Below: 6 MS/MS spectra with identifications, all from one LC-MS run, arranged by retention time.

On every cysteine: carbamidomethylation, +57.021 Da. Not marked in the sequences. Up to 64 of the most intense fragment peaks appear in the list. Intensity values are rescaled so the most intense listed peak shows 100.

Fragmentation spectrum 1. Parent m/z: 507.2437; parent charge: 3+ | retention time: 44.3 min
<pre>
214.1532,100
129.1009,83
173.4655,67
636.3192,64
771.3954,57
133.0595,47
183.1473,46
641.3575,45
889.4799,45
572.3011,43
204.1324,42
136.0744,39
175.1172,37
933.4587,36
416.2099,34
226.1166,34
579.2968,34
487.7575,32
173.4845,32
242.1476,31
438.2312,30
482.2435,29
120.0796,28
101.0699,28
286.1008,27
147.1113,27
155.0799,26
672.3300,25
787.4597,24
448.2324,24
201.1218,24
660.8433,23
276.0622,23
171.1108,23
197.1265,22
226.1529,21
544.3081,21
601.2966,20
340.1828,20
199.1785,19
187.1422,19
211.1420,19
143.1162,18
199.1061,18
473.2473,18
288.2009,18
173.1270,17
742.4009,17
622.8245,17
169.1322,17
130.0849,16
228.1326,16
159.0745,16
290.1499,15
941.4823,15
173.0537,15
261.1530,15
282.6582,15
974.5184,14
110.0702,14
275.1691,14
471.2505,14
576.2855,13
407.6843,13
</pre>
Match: DCTPIEYPKPDGK (confident)
Mods: only the fixed ones | Monoisotopic mass: 1518.7024 Da | Residues the ladder does not order: D1-C2, P4-I5, E6-Y7, P10-D11
Ion assignments:
129.1009  y1-H2O
130.0849  y1-NH3
136.0744  immonium Y
147.1113  y1
204.1324  y2
276.0622  b2
416.2099  y4
544.3081  y5
572.3011  y10^2
622.8245  y11^2
641.3575  y6
933.4587  y8

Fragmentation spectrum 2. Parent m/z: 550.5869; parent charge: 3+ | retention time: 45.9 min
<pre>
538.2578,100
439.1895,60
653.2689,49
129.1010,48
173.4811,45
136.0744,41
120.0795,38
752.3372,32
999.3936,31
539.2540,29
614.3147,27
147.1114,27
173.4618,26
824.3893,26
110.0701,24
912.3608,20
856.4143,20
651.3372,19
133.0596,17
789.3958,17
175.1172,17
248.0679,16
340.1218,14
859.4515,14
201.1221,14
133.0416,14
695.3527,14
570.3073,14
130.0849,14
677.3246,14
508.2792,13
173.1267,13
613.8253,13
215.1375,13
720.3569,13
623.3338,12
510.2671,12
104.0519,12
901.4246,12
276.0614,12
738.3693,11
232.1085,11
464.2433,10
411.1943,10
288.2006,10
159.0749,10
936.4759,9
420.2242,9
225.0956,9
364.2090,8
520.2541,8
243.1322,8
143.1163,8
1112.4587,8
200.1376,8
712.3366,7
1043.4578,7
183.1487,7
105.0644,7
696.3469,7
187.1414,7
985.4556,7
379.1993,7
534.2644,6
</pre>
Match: HSDVVLSCVNCTMK (confident)
Mods: only the fixed ones | Monoisotopic mass: 1648.7371 Da | Residues the ladder does not order: H1-S2, N10-C11, T12-M13
Ion assignments:
104.0519  immonium M
110.0701  immonium H
129.1010  y1-H2O
130.0849  y1-NH3
133.0416  immonium C(cam)
147.1114  y1
225.0956  b2
340.1218  b3
379.1993  y3
411.1943  a4
439.1895  b4
520.2541  b5-H2O
538.2578  b5
651.3372  b6
653.2689  y5
720.3569  b7-H2O
738.3693  b7
752.3372  y6
912.3608  y7
999.3936  y8

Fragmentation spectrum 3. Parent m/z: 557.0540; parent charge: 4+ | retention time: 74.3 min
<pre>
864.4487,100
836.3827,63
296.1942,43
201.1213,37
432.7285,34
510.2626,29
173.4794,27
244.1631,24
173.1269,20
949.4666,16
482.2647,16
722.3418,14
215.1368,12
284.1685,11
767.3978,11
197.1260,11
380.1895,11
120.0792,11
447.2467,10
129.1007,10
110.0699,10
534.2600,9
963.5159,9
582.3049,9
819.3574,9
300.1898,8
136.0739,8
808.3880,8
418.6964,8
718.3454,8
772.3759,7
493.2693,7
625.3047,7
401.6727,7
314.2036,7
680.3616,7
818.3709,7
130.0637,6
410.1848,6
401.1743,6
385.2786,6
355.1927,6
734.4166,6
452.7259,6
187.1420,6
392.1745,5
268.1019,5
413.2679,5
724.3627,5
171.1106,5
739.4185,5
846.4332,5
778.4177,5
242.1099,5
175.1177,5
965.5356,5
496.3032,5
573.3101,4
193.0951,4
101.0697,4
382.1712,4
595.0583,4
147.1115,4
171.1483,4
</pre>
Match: ELHLDNNILTVVPSGLPEHK (confident)
Mods: none | Monoisotopic mass: 2224.1852 Da | Residues the ladder does not order: E1-H3, D5-N6, L9-T10, G15-L16, P17-E18
Ion assignments:
110.0699  immonium H
129.1007  y1-H2O
147.1115  y1
171.1106  GL internal
173.1269  TV-CO internal
197.1260  VP internal
201.1213  TV internal
215.1368  a2
242.1099  PSG internal
284.1685  y2
296.1942  VVP internal
300.1898  TVV internal
314.2036  LTV internal
355.1927  PSGL internal
380.1895  b3
410.1848  b7-NH3^2
418.6964  b7^2
432.7285  y8^2
482.2647  y9^2
493.2693  b4
510.2626  y4
573.3101  y11-H2O^2
582.3049  b10^2
680.3616  y6
722.3418  b6
767.3978  y7
808.3880  a7
818.3709  b7-H2O
819.3574  b7-NH3
836.3827  b7
846.4332  y8-H2O
864.4487  y8
949.4666  b8
963.5159  y9

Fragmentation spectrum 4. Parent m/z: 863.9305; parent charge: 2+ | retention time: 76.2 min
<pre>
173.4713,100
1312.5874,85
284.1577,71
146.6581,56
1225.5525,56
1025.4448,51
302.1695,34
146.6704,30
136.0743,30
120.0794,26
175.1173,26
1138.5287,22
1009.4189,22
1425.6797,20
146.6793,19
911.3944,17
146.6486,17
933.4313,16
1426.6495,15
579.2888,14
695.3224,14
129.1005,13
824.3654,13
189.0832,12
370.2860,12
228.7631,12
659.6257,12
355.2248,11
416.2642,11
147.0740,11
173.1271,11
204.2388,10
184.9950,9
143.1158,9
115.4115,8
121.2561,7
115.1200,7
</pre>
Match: TSLLSSLNSEDYIER (confident)
Mods: none | Monoisotopic mass: 1725.8421 Da | Residues the ladder does not order: T1-S2, D11-E14
Ion assignments:
136.0743  immonium Y
175.1173  y1
189.0832  b2
284.1577  b3-H2O
302.1695  b3
695.3224  y5
824.3654  y6
911.3944  y7
1025.4448  y8
1138.5287  y9
1225.5525  y10
1312.5874  y11
1425.6797  y12

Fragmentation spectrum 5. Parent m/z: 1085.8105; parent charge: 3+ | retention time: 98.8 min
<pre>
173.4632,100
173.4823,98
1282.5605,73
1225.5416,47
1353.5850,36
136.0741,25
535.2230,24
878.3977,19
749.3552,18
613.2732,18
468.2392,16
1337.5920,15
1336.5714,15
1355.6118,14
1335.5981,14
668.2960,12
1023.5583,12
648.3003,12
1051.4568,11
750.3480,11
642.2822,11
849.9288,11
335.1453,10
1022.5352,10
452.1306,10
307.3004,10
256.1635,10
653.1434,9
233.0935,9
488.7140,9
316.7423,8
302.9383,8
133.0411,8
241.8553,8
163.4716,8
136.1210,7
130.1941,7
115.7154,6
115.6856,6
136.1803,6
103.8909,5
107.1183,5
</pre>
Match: ELGCDSFLQEGVYCMLAGPSYETIAECR (fairly confident)
Mods: only the fixed ones | Monoisotopic mass: 3254.4029 Da | Residues the ladder does not order: E1-L16, P19-Y21, A25-E26, C27-R28
Ion assignments:
133.0411  immonium C(cam)
136.0741  immonium Y
335.1453  y2
535.2230  y4
613.2732  y10^2
648.3003  y5
668.2960  y12-H2O^2
749.3552  y6
878.3977  y7
1225.5416  y10
1282.5605  y11
1336.5714  y12-NH3
1353.5850  y12

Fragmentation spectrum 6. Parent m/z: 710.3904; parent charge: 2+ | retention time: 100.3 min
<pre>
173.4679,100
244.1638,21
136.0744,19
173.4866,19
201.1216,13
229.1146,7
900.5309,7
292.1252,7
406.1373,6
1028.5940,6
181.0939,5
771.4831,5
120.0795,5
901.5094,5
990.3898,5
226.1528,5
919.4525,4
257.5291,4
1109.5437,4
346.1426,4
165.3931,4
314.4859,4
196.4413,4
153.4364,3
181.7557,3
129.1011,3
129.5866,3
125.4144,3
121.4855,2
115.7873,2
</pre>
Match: DLYQELSTLIPK (fairly confident)
Mods: none | Monoisotopic mass: 1418.7657 Da | Residues the ladder does not order: D1-L2, L6-I10, P11-K12
Ion assignments:
129.1011  y1-H2O
136.0744  immonium Y
201.1216  a2
226.1528  y2-H2O
229.1146  b2
244.1638  y2
771.4831  y7
900.5309  y8
1028.5940  y9

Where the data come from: organism=Labeo rohita. Sample conditions: material: intestine tissue; treatment: vehicle (PBS injection); time: 48 hours post infection. Digestion enzyme: trypsin. Instrument used: Orbitrap Fusion. Fragmentation used: HCD.